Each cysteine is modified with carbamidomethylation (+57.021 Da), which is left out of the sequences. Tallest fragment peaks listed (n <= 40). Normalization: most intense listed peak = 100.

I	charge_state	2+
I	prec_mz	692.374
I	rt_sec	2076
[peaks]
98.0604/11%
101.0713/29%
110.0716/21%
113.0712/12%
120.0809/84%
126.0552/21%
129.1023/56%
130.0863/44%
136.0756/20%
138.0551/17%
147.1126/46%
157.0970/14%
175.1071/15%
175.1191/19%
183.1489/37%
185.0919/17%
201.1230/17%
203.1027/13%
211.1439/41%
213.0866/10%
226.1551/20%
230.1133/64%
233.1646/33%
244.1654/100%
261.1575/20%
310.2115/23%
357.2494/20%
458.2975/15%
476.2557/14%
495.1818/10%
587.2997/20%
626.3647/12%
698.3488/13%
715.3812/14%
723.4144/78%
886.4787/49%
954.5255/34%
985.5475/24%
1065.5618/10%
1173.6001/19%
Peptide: GMPLVYPPKPER
Probability: 0.90
Molecular formula: C64H102N16O16S
Calculated mass: 1382.7380 Da
Matched intensity: 18%
Protein: Myogenesis regulating glycosidase (MYORG, A0AC11B5G8)
Protein positions: 146-157
Organism: Ovis aries
Residues whose order the peaks leave open: G1-L4, P8-E11
Peak annotations: 136.08 is imm(Y), 175.12 is y1, 626.36 is y5, 723.41 is y6, 886.48 is y7, 985.55 is y8

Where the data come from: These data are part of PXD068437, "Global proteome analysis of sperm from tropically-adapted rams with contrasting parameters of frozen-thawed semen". The sample originates from Ovis aries. Conditions of this sample: strain: hair sheep. Enzymatic digestion was performed using trypsin. Acquisition was done on Q Exactive Plus.